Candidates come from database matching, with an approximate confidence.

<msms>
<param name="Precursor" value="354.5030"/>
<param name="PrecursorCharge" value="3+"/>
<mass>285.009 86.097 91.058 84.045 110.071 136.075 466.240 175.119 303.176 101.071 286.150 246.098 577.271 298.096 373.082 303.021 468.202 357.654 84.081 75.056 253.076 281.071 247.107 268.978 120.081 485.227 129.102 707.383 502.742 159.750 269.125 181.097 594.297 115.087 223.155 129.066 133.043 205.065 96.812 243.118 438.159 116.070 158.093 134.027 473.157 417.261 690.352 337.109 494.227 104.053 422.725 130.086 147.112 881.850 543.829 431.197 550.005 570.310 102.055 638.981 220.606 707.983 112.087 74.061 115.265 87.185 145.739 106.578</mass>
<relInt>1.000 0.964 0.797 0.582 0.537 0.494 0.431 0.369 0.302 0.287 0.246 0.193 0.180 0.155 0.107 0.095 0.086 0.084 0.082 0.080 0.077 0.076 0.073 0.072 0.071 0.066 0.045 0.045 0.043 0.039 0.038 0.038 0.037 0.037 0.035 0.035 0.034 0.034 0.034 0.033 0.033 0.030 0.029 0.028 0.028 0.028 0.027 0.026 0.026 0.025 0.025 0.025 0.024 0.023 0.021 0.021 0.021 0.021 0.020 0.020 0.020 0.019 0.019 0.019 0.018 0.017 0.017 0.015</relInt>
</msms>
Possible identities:
1. GC(+57.02)HLQYQR	0.99
Theoretical neutral mass: 1060.4872 Da
Precursor error: -0.1 ppm
Bonds covered: 7 of 7
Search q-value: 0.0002
Organism: Homo sapiens
Order not shown by the fragments: none
Labelled peaks:
84.045 Imm-Q-NH3
86.097 Imm-L/I
101.071 Imm-Q
110.071 Imm-H
112.087 Imm-R-NH3
133.043 Imm-C(cam)
136.075 Imm-Y
158.093 y1-NH3
175.119 y1
286.150 y2-NH3
298.096 C(+57.02)H internal
303.176 y2
337.109 b3-H2O
422.725 y6++
466.240 y3
468.202 b4
494.227 y7-NH3++
502.742 y7++
577.271 y4-NH3
594.297 y4
690.352 y5-NH3
707.383 y5

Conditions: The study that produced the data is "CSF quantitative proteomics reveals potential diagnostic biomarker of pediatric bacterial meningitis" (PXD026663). Sample origin: Homo sapiens. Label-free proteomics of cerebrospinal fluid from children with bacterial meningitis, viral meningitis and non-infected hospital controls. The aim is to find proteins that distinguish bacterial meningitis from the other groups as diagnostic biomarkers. Sample details: material: cerebrospinal fluid. Protein digestion was performed with trypsin. The instrument used was Q Exactive. Note that fragments of known charge are reported as if singly charged.